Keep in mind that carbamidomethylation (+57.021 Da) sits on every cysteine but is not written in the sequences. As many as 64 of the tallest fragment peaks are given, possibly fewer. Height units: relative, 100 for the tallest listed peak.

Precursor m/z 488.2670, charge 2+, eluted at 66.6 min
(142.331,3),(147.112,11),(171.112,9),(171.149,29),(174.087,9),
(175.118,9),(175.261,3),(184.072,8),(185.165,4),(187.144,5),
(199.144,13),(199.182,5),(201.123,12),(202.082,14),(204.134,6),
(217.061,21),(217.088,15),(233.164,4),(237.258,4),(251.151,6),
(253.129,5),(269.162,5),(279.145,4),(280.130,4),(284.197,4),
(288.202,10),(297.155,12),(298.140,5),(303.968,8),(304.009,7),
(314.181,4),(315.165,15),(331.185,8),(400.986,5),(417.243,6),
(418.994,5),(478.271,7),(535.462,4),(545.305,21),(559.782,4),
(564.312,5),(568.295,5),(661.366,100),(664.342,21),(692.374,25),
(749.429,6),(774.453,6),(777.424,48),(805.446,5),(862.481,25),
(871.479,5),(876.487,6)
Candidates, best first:
- NSIPFELR (prob. 0.99)
Chemical formula: C44H70N12O13
Bonds covered: 6 of 7
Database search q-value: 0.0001
Observed mass: 974.519 Da
Assigned peaks: 174.087 a2+; 175.118 y1+; 184.072 b2-H2O+; 202.082 b2+; 288.202 y2+; 297.155 b3-H2O+; 298.140 b3-NH3+; 315.165 b3+; 331.185 y5++; 417.243 y3+; 564.312 y4+; 661.366 y5+; 774.453 y6+

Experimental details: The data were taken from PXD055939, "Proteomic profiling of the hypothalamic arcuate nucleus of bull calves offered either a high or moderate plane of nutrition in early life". The sample was sourced from Bos taurus. Recorded for this sample: material: hypothalamic arcuate nucleus. Protease: trypsin. MS instrument: Q Exactive HF | fragmentation: HCD.